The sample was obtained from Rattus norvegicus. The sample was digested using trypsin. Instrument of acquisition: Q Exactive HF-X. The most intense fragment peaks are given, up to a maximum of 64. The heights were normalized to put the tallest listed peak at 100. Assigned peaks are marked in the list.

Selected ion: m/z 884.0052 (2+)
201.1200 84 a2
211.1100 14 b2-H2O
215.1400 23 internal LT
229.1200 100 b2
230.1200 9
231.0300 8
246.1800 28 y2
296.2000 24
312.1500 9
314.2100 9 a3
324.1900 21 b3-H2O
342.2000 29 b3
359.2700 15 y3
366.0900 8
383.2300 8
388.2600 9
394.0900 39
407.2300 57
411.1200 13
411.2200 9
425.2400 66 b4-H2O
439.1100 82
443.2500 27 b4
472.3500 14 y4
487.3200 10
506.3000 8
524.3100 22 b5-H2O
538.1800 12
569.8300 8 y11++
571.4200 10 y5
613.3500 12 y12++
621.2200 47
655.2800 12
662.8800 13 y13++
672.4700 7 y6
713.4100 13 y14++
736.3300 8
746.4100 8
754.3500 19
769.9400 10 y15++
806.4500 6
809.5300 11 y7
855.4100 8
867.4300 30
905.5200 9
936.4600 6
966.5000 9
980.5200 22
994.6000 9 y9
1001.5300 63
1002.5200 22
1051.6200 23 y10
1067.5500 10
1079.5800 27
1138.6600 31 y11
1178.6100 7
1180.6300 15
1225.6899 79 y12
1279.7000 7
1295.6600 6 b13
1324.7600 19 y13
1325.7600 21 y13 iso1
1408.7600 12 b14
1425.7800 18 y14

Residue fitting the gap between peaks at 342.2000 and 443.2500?
Between the peaks lies a gap of 101.0500, matching threonine (T), for which the residue mass is 101.0477.

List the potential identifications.
EVLTVSSGGQHTVLLVK - confident, 99%

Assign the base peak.
The signal at m/z 229.1200 corresponds to b2, namely the first 2 residues (EV), charge 1+.